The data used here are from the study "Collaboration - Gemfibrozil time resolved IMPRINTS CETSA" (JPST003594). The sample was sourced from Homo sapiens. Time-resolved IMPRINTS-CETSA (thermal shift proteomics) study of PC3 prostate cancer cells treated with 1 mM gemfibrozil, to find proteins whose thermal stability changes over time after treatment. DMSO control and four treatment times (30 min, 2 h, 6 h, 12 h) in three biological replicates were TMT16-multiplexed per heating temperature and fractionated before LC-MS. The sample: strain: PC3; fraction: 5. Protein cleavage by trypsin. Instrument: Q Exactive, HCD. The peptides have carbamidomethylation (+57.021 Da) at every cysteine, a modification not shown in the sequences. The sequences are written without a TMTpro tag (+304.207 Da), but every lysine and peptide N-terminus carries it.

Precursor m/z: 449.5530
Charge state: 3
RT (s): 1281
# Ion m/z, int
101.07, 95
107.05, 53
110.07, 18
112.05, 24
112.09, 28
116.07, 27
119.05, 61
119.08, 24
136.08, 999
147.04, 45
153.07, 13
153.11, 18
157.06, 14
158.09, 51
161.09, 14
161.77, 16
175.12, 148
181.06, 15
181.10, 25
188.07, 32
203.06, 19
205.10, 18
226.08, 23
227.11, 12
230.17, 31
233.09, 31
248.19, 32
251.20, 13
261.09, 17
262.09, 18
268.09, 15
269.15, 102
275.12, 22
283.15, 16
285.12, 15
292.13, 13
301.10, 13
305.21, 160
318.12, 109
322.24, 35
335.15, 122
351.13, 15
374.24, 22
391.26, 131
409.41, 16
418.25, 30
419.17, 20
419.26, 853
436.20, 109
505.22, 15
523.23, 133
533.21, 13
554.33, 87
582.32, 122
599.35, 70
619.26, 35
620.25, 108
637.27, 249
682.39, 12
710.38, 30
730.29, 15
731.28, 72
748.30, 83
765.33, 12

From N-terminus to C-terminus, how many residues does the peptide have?
It has 8 residues.

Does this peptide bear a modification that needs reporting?
None.

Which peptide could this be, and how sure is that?
- NYQNSTCR - 99%

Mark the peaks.
101.07 imm. Q, 112.09 imm. R-17, 136.08 imm. Y, 158.09 y_1-17, 175.12 y_1, 262.09 internal TC, 292.13 internal YQ, 305.21 whole tag, 318.12 y_2-17, 335.15 y_2, 391.26 a_1, 419.17 y_3-17, 419.26 b_1, 436.20 y_3, 505.22 y_4-18, 523.23 y_4, 554.33 a_2, 582.32 b_2, 619.26 y_5-18, 620.25 y_5-17, 637.27 y_5, 682.39 a_3, 710.38 b_3, 748.30 y_6-17, 765.33 y_6